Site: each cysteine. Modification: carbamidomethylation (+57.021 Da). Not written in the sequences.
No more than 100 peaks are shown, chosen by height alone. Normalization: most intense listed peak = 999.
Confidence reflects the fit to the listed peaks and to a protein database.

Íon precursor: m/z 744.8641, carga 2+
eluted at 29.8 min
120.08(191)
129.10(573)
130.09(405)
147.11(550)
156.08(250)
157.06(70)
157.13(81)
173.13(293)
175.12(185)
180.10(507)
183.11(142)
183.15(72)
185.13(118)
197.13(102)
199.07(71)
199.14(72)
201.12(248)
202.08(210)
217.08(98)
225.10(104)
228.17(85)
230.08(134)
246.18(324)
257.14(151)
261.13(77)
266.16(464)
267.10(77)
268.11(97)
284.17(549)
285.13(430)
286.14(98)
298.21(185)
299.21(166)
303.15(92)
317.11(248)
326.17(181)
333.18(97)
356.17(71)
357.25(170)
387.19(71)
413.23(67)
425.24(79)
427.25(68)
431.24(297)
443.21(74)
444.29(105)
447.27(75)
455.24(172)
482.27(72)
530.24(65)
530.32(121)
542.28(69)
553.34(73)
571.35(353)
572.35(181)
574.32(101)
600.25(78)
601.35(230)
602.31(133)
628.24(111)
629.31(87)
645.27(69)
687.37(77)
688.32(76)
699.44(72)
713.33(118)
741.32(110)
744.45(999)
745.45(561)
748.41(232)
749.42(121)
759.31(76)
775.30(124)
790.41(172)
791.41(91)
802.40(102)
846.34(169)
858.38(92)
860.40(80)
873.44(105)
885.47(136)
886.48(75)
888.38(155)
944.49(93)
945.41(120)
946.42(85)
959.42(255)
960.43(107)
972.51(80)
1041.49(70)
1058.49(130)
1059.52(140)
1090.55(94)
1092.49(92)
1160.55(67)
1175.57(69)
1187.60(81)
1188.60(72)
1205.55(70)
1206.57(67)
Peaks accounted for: 147.11 y1, 284.17 y2, 431.24 y3, 601.35 y5, 748.41 y6, 885.47 y7, 972.51 y8, 1059.52 y9, 688.32 y12²⁺, 201.12 b2, 741.32 b7, 888.38 b8, 959.42 b9, 1058.49 b10, 1205.55 b11, 129.10 y1-H2O, 130.09 y1-NH3, 266.16 y2-H2O, 413.23 y3-H2O, 183.11 b2-H2O, 173.13 a2, 317.11 internal SND, 356.17 internal HFA, 455.24 internal HFAV, 120.08 imm(F), 749.42 y6 13C, 960.43 b9 13C
Suggested sequence: ISNDSSHFAVFHK (near certain, 99%)
Mods: none
Calculated mass: 1487.7157 Da
Matched intensity: 38%
Bonds covered: 11 of 12
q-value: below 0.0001
Protein match: UDP-N-acetylmuramate--L-alanyl-gamma-D-glutamyl-meso-2,6-diaminoheptandioate ligase (mpl, B4F299)
Neutral mass: 1487.714 Da
Order not shown by the fragments: N3-D4

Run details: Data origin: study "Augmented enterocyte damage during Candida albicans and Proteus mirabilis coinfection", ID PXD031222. Organisms in this study: Candida albicans and Proteus mirabilis HI4320. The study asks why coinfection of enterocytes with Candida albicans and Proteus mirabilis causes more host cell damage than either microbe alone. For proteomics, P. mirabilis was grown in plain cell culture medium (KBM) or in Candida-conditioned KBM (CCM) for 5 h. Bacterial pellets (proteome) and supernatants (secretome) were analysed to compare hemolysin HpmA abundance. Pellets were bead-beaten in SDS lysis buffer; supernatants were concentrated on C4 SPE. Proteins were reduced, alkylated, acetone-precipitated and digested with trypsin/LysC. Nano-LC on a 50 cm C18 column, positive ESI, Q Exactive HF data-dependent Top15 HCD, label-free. Proteins were proteolysed with trypsin. Run on Q Exactive HF.